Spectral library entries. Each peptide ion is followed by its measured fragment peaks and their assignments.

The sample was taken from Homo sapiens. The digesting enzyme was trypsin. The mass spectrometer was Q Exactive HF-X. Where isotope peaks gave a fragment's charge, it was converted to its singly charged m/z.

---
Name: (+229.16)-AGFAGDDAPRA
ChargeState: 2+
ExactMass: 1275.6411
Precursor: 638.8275
mzs: [110.071, 112.087, 115.087, 158.092, 173.150, 175.119, 186.153, 214.060, 214.068, 229.130, 230.170, 237.135, 273.212, 301.207, 317.202, 326.182, 329.237, 335.213, 343.209, 358.229, 376.275, 397.219, 414.246, 416.271, 432.229, 458.237, 460.259, 473.329, 477.302, 489.360, 491.257, 505.236, 505.297, 529.273, 545.314, 560.362, 576.303, 576.335, 604.277, 618.321, 673.445, 748.383, 787.440, 791.425, 804.394, 820.415, 845.492, 863.410, 934.447, 940.457, 949.459, 976.449, 1050.495, 1065.675, 1104.501, 1119.556, 1119.641, 1121.527, 1122.551, 1123.571, 1187.600, 1205.611, 1276.766, 1758.941]
intensities: [17, 6, 6, 6, 12, 32, 7, 7, 12, 12, 98, 11, 10, 18, 14, 35, 6, 8, 35, 14, 22, 5, 100, 7, 39, 8, 6, 31, 9, 9, 10, 7, 14, 33, 7, 7, 11, 11, 10, 9, 11, 25, 10, 5, 7, 6, 18, 82, 19, 6, 7, 12, 15, 6, 7, 11, 6, 49, 17, 9, 6, 60, 15, 11]
label: [null, "R-NH3 immonium", null, null, null, null, null, null, null, "y2-NH3", "tag ion", null, "a1", "b1", null, "y3-NH3", null, null, "y3", "b2", null, "y4-NH3", "y4", null, null, null, null, null, "a3", null, null, null, "b3", "y5", null, null, null, "b4", null, null, null, "b6", null, null, null, null, null, "b7", "b8", null, null, "y10", null, null, null, null, null, null, null, null, "b10", null, null, null]
Conf.: very high, 99%

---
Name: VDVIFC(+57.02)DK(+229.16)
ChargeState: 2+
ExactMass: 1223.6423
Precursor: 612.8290
mzs: [102.055, 110.071, 120.081, 133.043, 136.076, 159.092, 165.102, 169.097, 173.150, 175.119, 176.160, 185.165, 186.153, 187.108, 188.160, 213.121, 213.160, 215.103, 230.170, 233.165, 239.114, 248.181, 261.160, 286.176, 308.106, 313.243, 314.171, 317.150, 328.186, 330.270, 362.171, 376.275, 377.239, 399.260, 416.217, 473.328, 477.323, 491.303, 535.323, 651.333, 673.445, 703.340, 724.487, 798.402, 823.555, 911.486, 958.625, 986.618, 1029.662, 1057.655, 1067.631, 1068.622, 1070.638, 1126.678, 1189.695, 1205.708, 1217.686, 1246.777, 1318.732, 1341.551, 1346.729, 1357.813, 1374.837, 1445.799]
intensities: [5, 59, 25, 9, 8, 5, 10, 5, 6, 6, 4, 18, 4, 21, 5, 6, 8, 93, 86, 14, 3, 24, 7, 15, 4, 3, 71, 4, 8, 5, 7, 93, 3, 3, 3, 12, 5, 46, 5, 88, 6, 4, 5, 100, 10, 20, 4, 14, 3, 12, 3, 4, 6, 7, 11, 6, 10, 11, 11, 4, 22, 3, 6, 5]
label: [null, null, "F immonium", "C(cam) immonium", null, null, null, null, null, null, null, "int VI-CO", null, "a2", null, null, "int VI", "b2", "tag ion", "int IF-CO", null, null, "int IF", "a3", "int FC(+57.02)", null, "b3", null, "int DVI", null, null, "y1", null, null, null, null, null, "y2", null, "y3", null, null, null, "y4", null, "y5", null, null, null, null, null, null, null, null, null, null, null, null, null, null, null, null, null, null]
Conf.: very high, 99%